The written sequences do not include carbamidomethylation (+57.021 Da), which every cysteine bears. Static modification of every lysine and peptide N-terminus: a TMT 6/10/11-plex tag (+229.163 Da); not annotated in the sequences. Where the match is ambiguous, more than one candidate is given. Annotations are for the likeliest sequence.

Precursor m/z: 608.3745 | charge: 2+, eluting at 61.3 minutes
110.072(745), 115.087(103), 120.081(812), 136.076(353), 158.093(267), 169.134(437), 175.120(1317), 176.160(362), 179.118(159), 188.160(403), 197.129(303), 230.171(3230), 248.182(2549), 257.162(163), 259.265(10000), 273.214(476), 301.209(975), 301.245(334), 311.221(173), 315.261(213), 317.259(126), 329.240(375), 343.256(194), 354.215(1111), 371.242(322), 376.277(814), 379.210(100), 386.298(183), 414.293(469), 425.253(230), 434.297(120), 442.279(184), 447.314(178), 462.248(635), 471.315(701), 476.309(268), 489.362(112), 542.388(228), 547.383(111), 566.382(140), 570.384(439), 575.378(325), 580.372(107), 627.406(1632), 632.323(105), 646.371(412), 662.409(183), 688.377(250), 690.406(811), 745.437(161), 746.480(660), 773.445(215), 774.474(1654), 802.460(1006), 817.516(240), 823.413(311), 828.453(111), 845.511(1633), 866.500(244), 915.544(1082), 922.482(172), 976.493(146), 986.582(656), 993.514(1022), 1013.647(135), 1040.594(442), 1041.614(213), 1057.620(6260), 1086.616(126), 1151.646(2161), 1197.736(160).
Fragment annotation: [(175.12, "y1"), (371.24, "y3"), (442.28, "y4"), (646.37, "y6"), (745.44, "y7"), (802.46, "y8"), (915.54, "y9"), (301.21, "b1"), (414.29, "b2"), (471.32, "b3"), (570.38, "b4"), (627.41, "b5"), (774.47, "b6"), (845.51, "b7"), (158.09, "y1-NH3"), (257.16, "y2-NH3"), (354.22, "y3-NH3"), (425.25, "y4-NH3"), (273.21, "a1"), (386.30, "a2"), (542.39, "a4"), (746.48, "a6"), (817.52, "a7"), (120.08, "imm(F)"), (230.17, "intact tag")]
Shortlist:
1) ALGVGFAPVR: 0.99
Modified residues: only the fixed ones
Formula: C54[13C]4H95N14[15N]O13
Monoisotopic mass: 1214.7338 Da
Mass error: +0.5 ppm
Explained intensity: 37%
Cleavages seen: 8 of 9
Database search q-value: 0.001
From protein: Adenine phosphoribosyltransferase (apt, O34443)
Organism: Bacillus subtilis
Order taken from the database: P8-V9

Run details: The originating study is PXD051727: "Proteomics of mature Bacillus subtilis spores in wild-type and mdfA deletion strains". Species: Bacillus subtilis PY79. Sample details: strain: PY79; material: mature spores; extract: high pH reversed-phase peptide fraction; fraction: 7. The enzyme used for digestion was trypsin. The mass spectrometer used for acquisition was Orbitrap Fusion.